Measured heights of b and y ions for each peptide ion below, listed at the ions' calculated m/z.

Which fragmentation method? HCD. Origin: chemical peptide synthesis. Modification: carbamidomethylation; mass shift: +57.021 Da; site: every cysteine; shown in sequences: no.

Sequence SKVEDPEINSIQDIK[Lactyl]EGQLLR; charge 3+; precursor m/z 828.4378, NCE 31
175.119 ... 100% [y1]; 201.147 ... 1% [y3^2]; 216.134 ... 14% [b2];
288.203 ... 43% [y2]; 315.203 ... 15% [b3]; 401.287 ... 10% [y3];
444.245 ... 6% [b4]; 458.267 ... 6% [y7^2]; 506.751 ... 10% [b9^2];
529.346 ... 6% [y4]; 550.267 ... 24% [b10^2]; 559.272 ... 18% [b5];
586.367 ... 45% [y5]; 670.838 ... 5% [b12^2]; 715.410 ... 29% [y6];
785.368 ... 15% [b7]; 898.452 ... 30% [b8]; 915.526 ... 53% [y7];
1012.495 ... 6% [b9]; 1020.534 ... 9% [y17^2]; 1028.610 ... 16% [y8];
1099.527 ... 15% [b10]; 1143.637 ... 18% [y9]; 1212.611 ... 9% [b11];
1271.695 ... 25% [y10]; 1455.696 ... 3% [b13]; 1568.780 ... 4% [b14];
1585.854 ... 10% [y13]

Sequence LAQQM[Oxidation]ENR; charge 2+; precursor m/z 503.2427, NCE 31
175.119 ... 31% [y1]; 185.128 ... 72% [b2]; 283.124 ... 4% [y4^2];
289.162 ... 42% [y2]; 313.187 ... 16% [b3]; 347.153 ... 2% [y5^2];
411.182 ... 12% [y6^2]; 418.204 ... 38% [y3]; 441.246 ... 12% [b4];
446.701 ... 12% [y7^2]; 565.240 ... 67% [y4]; 693.298 ... 100% [y5];
821.357 ... 63% [y6]; 892.394 ... 49% [y7]

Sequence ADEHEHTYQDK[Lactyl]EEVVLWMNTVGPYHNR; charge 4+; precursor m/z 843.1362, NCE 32
175.119 ... 27% [y1]; 213.614 ... 3% [y3^2]; 289.162 ... 9% [y2];
315.163 ... 6% [y8^3]; 316.114 ... 3% [b3]; 343.672 ... 10% [y5^2];
371.153 ... 2% [b9^3]; 372.183 ... 16% [y6^2]; 426.221 ... 14% [y3];
476.201 ... 1% [b11^3]; 492.196 ... 3% [b8^2]; 529.262 ... 6% [y9^2];
589.284 ... 9% [y4]; 594.783 ... 6% [y10^2]; 686.337 ... 23% [y5];
687.822 ... 4% [y11^2]; 713.797 ... 5% [b11^2]; 719.274 ... 1% [b6];
743.358 ... 100% [y6]; 744.364 ... 55% [y12^2]; 793.898 ... 14% [y13^2];
796.386 ... 11% [y19^3]; 842.427 ... 47% [y7]; 842.840 ... 7% [b13^2];
892.374 ... 1% [b14^2]; 895.403 ... 23% [b22^3]; 907.954 ... 8% [y15^2];
943.474 ... 7% [y8]; 972.475 ... 1% [y16^2]; 1057.517 ... 34% [y9];
1072.533 ... 7% [y17^2]; 1091.490 ... 3% [b17^2]; 1111.444 ... 1% [b9];
1130.047 ... 20% [y18^2]; 1188.558 ... 22% [y10]; 1264.555 ... 2% [b20^2];
1374.637 ... 10% [y11]; 1487.721 ... 12% [y12]; 1586.790 ... 2% [y13]

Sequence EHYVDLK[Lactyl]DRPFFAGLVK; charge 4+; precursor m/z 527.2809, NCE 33
147.113 ... 58% [y1]; 244.166 ... 4% [y5^2]; 246.181 ... 43% [y2];
267.109 ... 88% [b2]; 317.700 ... 5% [y6^2]; 359.265 ... 6% [y3];
416.287 ... 56% [y4]; 430.172 ... 81% [b3]; 439.760 ... 3% [y8^2];
450.591 ... 5% [y11^3]; 487.324 ... 56% [y5]; 517.811 ... 28% [y9^2];
529.241 ... 19% [b4]; 575.324 ... 100% [y10^2]; 614.801 ... 8% [b9^2];
634.392 ... 15% [y6]; 644.267 ... 57% [b5]; 663.328 ... 6% [b10^2];
675.382 ... 72% [y11^2]; 731.924 ... 14% [y12^2]; 736.862 ... 13% [b11^2];
757.352 ... 26% [b6]; 789.438 ... 11% [y13^2]; 878.513 ... 9% [y8]

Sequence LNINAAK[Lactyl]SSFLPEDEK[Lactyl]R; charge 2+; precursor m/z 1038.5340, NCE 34
175.119 ... 26% [y1]; 228.134 ... 46% [b2]; 341.218 ... 5% [b3];
375.235 ... 17% [y2]; 455.261 ... 4% [b4]; 504.278 ... 25% [y3];
526.298 ... 8% [b5]; 597.336 ... 6% [b6]; 619.305 ... 11% [y4];
748.347 ... 3% [y5]; 797.452 ... 3% [b7]; 845.400 ... 100% [y6];
958.484 ... 27% [y7]; 1105.552 ... 21% [y8]; 1118.584 ... 1% [b10];
1192.584 ... 31% [y9]; 1231.668 ... 9% [b11]; 1279.616 ... 69% [y10];
1479.733 ... 36% [y11]; 1550.770 ... 27% [y12]; 1621.807 ... 21% [y13];
1735.850 ... 10% [y14]

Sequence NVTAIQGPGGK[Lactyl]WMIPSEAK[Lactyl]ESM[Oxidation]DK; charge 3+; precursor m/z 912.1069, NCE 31
147.113 ... 41% [y1]; 214.119 ... 44% [b2]; 315.166 ... 12% [b3];
386.203 ... 35% [b4]; 409.175 ... 3% [y3]; 413.187 ... 8% [y6^2];
496.207 ... 25% [y4]; 499.287 ... 30% [b5]; 548.293 ... 7% [b11^2];
605.269 ... 63% [y10^2]; 625.250 ... 28% [y5]; 627.346 ... 27% [b6];
641.333 ... 3% [b12^2]; 661.811 ... 11% [y11^2]; 684.367 ... 11% [b7];
781.420 ... 2% [b8]; 811.922 ... 12% [b15^2]; 825.366 ... 29% [y6];
838.442 ... 1% [b9]; 895.463 ... 1% [b10]; 896.403 ... 15% [y7];
955.477 ... 4% [b18^2]; 1025.446 ... 8% [y8]; 1054.487 ... 23% [y18^2];
1055.536 ... 39% [b19^2]; 1095.579 ... 33% [b11]; 1112.478 ... 4% [y9];
1120.057 ... 4% [b20^2]; 1209.530 ... 100% [y10]; 1281.659 ... 4% [b12];
1294.604 ... 41% [b23^2]; 1310.635 ... 27% [y23^2]; 1322.614 ... 2% [y11];
1412.699 ... 12% [b13]; 1453.655 ... 3% [y12]

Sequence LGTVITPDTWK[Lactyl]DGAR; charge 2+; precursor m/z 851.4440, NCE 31
171.113 ... 12% [b2]; 175.119 ... 16% [y1]; 246.156 ... 4% [y2];
272.160 ... 46% [b3]; 303.178 ... 27% [y3]; 371.229 ... 27% [b4];
418.204 ... 11% [y4]; 484.313 ... 3% [b5]; 559.267 ... 10% [y9^2];
585.361 ... 2% [b6]; 609.791 ... 12% [y10^2]; 618.321 ... 6% [y5];
764.388 ... 2% [b14^2]; 766.391 ... 1% [y13^2]; 804.400 ... 7% [y6];
898.488 ... 1% [b9]; 905.448 ... 28% [y7]; 1020.474 ... 6% [y8];
1117.527 ... 100% [y9]; 1218.575 ... 64% [y10]; 1331.659 ... 37% [y11];
1430.727 ... 2% [y12]

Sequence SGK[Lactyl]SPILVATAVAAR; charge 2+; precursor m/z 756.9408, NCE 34
145.061 ... 1% [b2]; 175.119 ... 9% [y1]; 246.156 ... 2% [y2];
317.193 ... 4% [y3]; 345.177 ... 56% [b3]; 416.262 ... 7% [y4];
432.209 ... 16% [b4]; 487.299 ... 5% [y5]; 529.262 ... 2% [b5];
541.340 ... 2% [y11^2]; 588.346 ... 11% [y6]; 642.346 ... 2% [b6];
659.383 ... 36% [y7]; 755.430 ... 1% [b7]; 758.452 ... 33% [y8];
871.536 ... 39% [y9]; 984.620 ... 9% [y10]; 1081.673 ... 100% [y11];
1168.705 ... 43% [y12]

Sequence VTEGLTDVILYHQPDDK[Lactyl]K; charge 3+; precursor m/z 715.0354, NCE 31
147.113 ... 65% [y1]; 201.123 ... 100% [b2]; 347.229 ... 42% [y2];
387.187 ... 23% [b4]; 462.256 ... 8% [y3]; 470.230 ... 6% [y7^2];
551.762 ... 7% [y8^2]; 664.846 ... 4% [y10^2]; 674.336 ... 48% [y5];
714.380 ... 16% [y11^2]; 802.394 ... 11% [y6]; 815.415 ... 6% [b8];
822.417 ... 26% [y13^2]; 878.959 ... 2% [y14^2]; 907.470 ... 40% [y15^2];
939.453 ... 28% [y7]; 971.991 ... 18% [y16^2]; 1022.515 ... 14% [y17^2];
1102.516 ... 10% [y8]; 1204.646 ... 2% [b11]; 1215.600 ... 24% [y9];
1328.684 ... 5% [y10]; 1427.753 ... 9% [y11]